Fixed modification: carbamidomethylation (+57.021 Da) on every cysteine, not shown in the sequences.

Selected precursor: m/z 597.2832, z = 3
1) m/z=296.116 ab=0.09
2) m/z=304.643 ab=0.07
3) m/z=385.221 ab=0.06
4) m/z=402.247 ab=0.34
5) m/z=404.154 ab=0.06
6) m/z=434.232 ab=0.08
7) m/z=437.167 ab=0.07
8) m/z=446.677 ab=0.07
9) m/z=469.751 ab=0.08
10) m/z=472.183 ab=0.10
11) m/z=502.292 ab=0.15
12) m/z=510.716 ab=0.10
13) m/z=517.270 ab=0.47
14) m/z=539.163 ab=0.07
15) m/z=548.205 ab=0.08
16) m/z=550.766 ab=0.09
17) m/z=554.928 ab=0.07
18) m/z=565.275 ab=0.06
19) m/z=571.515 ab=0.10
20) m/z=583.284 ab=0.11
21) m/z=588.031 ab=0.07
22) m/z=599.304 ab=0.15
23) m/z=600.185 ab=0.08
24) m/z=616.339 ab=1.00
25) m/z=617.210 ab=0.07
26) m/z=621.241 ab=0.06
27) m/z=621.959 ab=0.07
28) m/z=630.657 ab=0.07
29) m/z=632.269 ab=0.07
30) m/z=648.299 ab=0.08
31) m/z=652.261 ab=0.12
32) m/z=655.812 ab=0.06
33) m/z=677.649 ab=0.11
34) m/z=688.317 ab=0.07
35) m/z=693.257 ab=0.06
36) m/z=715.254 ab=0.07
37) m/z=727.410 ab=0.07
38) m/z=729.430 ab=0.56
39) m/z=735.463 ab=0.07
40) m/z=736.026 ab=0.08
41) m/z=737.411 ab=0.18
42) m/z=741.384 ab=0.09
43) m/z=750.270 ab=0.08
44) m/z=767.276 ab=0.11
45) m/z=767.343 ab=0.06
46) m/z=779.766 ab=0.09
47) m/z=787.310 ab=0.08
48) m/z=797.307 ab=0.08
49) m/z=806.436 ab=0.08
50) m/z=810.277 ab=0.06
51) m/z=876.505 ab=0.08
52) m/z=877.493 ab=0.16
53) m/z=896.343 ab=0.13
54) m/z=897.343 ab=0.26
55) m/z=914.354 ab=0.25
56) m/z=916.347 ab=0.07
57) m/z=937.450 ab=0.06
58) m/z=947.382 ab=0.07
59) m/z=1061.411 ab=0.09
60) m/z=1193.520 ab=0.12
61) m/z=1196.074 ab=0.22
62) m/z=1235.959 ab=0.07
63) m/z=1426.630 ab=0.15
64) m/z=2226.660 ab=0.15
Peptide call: NSEGTYDFFLVDLNR
Chance of being right: 0.99
Alternatives: nothing close
Molecular formula: C80H116N20O27; Calculated monoisotopic mass: 1788.8319 Da; Species: Flavobacterium johnsoniae; Observed mass: 1788.828 Da; Residues whose order the peaks leave open: N1-Y6, L13-R15
Explained peaks: 385.221 y3-NH3; 402.247 y3; 437.167 int. GTYD; 517.270 y4; 599.304 y5-NH3; 616.339 y5; 652.261 b6; 729.430 y6; 750.270 b7-NH3; 767.276 b7; 876.505 y7; 896.343 b8-H2O; 897.343 b8-NH3; 914.354 b8; 1061.411 b9

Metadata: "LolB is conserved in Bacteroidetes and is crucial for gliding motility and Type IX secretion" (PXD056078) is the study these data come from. Source species: Flavobacterium johnsoniae. Cleaved with trypsin. The mass spectrometer used for acquisition was timsTOF Pro.